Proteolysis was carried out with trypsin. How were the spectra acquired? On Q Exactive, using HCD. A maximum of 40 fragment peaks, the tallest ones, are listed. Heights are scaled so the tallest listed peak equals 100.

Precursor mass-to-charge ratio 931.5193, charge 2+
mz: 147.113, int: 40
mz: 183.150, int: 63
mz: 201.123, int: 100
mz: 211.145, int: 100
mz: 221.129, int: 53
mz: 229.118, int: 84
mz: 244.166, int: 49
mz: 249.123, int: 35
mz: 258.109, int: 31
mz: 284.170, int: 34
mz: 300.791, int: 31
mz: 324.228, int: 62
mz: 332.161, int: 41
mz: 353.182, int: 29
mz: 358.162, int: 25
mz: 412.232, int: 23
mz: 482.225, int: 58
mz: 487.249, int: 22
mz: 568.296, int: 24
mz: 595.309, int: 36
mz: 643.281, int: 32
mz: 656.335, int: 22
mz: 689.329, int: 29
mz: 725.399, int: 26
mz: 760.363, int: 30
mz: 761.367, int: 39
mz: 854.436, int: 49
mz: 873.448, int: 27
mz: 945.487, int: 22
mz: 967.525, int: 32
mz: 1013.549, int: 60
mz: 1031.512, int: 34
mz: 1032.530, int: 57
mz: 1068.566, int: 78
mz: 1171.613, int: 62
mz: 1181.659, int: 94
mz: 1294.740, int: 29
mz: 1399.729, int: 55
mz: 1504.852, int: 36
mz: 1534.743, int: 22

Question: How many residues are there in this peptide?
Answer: It contains 16 residues.

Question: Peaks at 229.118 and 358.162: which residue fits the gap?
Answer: Gap of 129.044 observed, consistent with residue mass 129.043 for glutamate (E).

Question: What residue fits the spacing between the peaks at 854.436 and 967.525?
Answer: Observed 113.089, residue mass 113.084, matched to leucine or isoleucine (L/I).

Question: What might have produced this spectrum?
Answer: DLEPLILTIEEAIQHK
Confidence: 99%

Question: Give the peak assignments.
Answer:
a2	201.123
y10	1181.659
b2	229.118
y9	1068.566
int(PLI)	324.228
y7	854.436
y1	147.113
y13	1504.852
y2	284.170
y8	967.525
y11	1294.740
y6	725.399
b3	358.162
b5	568.296
y3	412.232
Probable second peptide in the scan: SGEKPLLGGSLMEYAILSAIAAMNEPK, charge 3, m/z 930.82; its peaks: y2 244.166, y4 487.249, y6 689.329, y7 760.363, y8 873.448, y10 1031.512